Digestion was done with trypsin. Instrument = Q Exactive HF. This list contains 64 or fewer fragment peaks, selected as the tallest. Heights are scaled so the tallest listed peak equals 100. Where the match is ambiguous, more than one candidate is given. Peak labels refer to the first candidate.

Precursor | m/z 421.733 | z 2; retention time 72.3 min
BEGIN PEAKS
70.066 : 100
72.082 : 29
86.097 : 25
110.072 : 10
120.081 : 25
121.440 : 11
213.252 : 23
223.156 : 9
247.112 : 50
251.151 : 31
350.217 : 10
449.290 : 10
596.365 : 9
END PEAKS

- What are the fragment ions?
  70.066 -> P immonium, 72.082 -> V immonium, 86.097 -> L/I immonium, 110.072 -> H immonium, 120.081 -> F immonium, 223.156 -> a_2, 247.112 -> y_2, 251.151 -> b_2, 350.217 -> b_3, 449.290 -> b_4, 596.365 -> b_5

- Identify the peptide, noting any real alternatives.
  HLVVFPM [95%]